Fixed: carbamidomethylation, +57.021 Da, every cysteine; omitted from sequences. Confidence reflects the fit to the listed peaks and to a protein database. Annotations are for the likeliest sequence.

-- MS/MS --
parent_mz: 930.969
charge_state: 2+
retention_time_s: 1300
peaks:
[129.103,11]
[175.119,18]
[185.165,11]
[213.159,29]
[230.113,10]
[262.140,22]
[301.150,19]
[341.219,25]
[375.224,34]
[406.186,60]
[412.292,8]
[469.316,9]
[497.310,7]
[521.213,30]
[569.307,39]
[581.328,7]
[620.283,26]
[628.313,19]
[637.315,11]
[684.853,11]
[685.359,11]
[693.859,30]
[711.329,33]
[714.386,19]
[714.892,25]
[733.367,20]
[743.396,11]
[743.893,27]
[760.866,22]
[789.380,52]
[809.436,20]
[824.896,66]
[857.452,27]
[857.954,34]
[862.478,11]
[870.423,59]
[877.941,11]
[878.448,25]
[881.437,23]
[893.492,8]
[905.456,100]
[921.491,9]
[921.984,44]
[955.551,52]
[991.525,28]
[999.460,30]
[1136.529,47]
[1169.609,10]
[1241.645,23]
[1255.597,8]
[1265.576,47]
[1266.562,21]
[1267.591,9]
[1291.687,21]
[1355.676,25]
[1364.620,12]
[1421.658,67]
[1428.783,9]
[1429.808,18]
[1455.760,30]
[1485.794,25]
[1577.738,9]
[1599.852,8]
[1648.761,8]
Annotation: 1421.658 (y_12), 824.896 (y_15(2+)), 406.186 (y_3), 870.423 (y_7), 789.380 (y_14(2+)), 1136.529 (y_9), 1265.576 (y_10), 711.329 (y_12(2+)), 999.460 (y_8), 521.213 (y_4), 1455.760 (b_14), 213.159 (b_2), 991.525 (b_10), 620.283 (y_5), 341.219 (b_4), 881.437 (y_16(2+)), 760.866 (y_13(2+)), 733.367 (y_6), 175.119 (y_1), 1364.620 (y_11), 185.165 (a_2), 862.478 (b_9), 1577.738 (y_14), 469.316 (a_6), 497.310 (b_6)
Best hit: VLAGVGVEHEHLVDCAR
Confidence: confident, 99%
Modifications: only the fixed ones | Chemical formula: C79H129N25O25S | Matched intensity: 48% | Species: Homo sapiens | Precursor neutral mass: 1859.923 Da | Order taken from the database: C15-A16

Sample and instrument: Sample species: Homo sapiens. Sample details: run type: fraction series; strain: Hep3B; material: cells; health: hepatocellular carcinoma; method: Q Exactive, data-dependent LC-MS/MS; fraction: fraction 4. Fragmentation used: HCD.